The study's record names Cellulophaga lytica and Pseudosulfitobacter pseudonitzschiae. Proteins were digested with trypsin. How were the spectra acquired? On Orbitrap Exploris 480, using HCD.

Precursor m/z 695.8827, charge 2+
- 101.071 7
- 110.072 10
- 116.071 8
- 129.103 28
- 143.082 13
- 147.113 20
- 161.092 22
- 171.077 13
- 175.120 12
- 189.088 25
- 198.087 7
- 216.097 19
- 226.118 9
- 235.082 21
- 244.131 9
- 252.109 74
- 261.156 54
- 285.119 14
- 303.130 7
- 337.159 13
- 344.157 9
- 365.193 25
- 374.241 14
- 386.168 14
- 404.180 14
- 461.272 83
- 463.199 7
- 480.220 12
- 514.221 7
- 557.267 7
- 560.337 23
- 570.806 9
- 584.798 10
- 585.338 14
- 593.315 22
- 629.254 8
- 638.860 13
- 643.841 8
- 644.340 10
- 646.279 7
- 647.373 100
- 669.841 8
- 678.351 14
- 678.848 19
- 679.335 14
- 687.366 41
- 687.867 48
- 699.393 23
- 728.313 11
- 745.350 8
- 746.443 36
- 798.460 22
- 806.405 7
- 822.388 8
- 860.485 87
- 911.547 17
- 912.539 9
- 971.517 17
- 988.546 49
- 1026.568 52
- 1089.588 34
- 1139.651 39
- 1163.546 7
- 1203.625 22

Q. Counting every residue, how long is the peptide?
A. Number of residues: 12.

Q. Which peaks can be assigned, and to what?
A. y1 +R = 175.120, y5 = 585.338, y6 +N = 699.393, y7 +V = 798.460, y8 +L = 911.547, y9 +D = 1026.568, y10 +I = 1139.651, y11++ +H = 638.860, b2 +NH = 252.109, b3 +I = 365.193, b4 +D = 480.220, b7 +LVN = 806.405, b2-NH3 = 235.082, b4-NH3 = 463.199, parent-NH3++ = 687.366, imm H = 110.072, parent-NH3++ isotope = 687.867

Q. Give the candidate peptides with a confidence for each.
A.
#1 NHIDLVNPANKR, very strong
Further peaks fit a co-eluting peptide: STNTQNVSVSINK (2+, m/z 696.36): y1 = 147.113, b2 = 189.088, y2 = 261.156, b3 = 303.130, y3 = 374.241, b4 = 404.180, y4 = 461.272, y5 = 560.337, b6 = 646.279, y6 = 647.373, b7 = 745.350, y7 = 746.443, y8 = 860.485, y9 = 988.546, y10 = 1089.588, y11 = 1203.625